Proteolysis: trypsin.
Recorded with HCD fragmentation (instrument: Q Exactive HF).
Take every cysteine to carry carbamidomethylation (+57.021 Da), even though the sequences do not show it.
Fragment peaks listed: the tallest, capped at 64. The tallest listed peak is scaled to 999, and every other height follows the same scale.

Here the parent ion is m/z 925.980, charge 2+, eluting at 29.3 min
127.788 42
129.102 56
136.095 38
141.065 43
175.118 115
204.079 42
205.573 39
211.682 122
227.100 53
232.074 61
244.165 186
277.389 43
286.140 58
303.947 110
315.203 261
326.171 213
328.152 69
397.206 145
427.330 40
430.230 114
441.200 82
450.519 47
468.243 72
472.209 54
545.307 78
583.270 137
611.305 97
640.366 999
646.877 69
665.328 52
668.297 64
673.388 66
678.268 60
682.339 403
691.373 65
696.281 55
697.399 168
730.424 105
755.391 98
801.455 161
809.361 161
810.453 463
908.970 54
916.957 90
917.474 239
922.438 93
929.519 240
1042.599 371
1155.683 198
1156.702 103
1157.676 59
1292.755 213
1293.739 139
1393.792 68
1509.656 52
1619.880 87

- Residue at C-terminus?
  It is arginine (R).

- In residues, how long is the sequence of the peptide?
  Its length is 17 residues.

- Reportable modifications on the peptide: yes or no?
  None.

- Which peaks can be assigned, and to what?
  y1 (175.118), a2 (204.079), b2 (232.074), internal PET (328.152), y5 (545.307), y12++ (646.877), y6 (673.388), b6-H2O (678.268), b13++ (682.339), internal PETHLI (691.373), b6 (696.281), y13++ (697.399), y7 (730.424), y8 (801.455), b7 (809.361), y15++ (810.453), p-NH3++ (917.474), b8 (922.438), y9 (929.519), y10 (1042.599), y11 (1155.683), y12 (1292.755), y13 (1393.792), y15 (1619.880)

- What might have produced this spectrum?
  CAPETHLIQAGKGEALR 99%

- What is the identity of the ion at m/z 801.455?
  m/z 801.455 represents y8, namely the last 8 residues (AGKGEALR), charge 1+.

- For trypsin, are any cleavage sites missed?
  Total missed: 1 (after K12).

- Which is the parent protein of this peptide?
  Ryanodine receptor 1 (Ryr1, E9PZQ0), residues 2437 to 2453.

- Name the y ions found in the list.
  y1, y5, y6, y7, y8, y9, y10, y11, y12, y13 and y15.